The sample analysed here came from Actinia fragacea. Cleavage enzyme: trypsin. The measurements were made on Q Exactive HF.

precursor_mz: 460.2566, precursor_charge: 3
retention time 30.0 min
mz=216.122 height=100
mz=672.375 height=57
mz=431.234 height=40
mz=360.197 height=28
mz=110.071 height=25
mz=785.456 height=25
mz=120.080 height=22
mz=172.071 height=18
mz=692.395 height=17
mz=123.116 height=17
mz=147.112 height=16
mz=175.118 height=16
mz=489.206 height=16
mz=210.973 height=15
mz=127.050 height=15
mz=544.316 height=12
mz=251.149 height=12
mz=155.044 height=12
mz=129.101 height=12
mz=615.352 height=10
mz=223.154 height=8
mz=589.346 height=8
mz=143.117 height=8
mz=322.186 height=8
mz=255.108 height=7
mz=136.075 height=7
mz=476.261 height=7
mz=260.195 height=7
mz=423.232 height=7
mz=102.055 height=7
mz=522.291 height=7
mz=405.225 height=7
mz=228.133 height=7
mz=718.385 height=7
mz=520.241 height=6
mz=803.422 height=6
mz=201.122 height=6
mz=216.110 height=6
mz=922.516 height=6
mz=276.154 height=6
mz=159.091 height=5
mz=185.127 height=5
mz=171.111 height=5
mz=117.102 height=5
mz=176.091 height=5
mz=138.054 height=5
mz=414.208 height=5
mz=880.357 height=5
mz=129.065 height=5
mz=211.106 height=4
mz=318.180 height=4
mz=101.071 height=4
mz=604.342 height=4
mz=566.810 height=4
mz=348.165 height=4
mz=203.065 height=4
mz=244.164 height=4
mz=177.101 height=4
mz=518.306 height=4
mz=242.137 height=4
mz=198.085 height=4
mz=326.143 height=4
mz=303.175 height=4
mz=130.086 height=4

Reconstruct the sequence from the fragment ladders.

Precursor (3+) at m/z 460.2566: neutral mass 1377.748 Da.

y ladder, starting at 19.018 for water plus a proton, read from the C-terminus:
y1 175.118: +156.100 = R
y2 303.175: +128.057 = Q
y3 360.197: +57.022 = G
y4 431.234: +71.037 = A
y5 544.316: +113.082 = L/I
y6 615.352: +71.036 = A
y7 672.375: +57.023 = G
y8 785.456: +113.081 = L/I
y9 922.516: +137.060 = H
How far from the last y ion to MH+? 456.24 = a gap that this step does not resolve

These singly charged ions give only part of the sequence: {456.24}HLGALAGQR. I and L are not distinguished.

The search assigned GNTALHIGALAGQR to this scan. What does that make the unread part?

456.24 Da is GNTAL, whose residues add up to 456.233.
Its calculated mass is 1377.748 Da, and the precursor gives 1377.748.

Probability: 0.99
Peak labels:
- 101.07: Q immonium
- 110.07: H immonium
- 129.07: int GA
- 143.12: int IG-CO
- 155.04: b2-NH3
- 171.11: int IG
- 172.07: b2
- 175.12: y1
- 185.13: int AL
- 216.12: y4++
- 223.15: int LH-CO
- 251.15: int LH
- 255.11: b3-H2O
- 303.18: y2
- 322.19: int ALH
- 326.14: b4-H2O
- 360.20: y3
- 414.21: y4-NH3
- 423.23: int TALH
- 431.23: y4
- 518.31: y10++
- 544.32: y5
- 604.34: y12++
- 615.35: y6
- 672.38: y7
- 785.46: y8
- 922.52: y9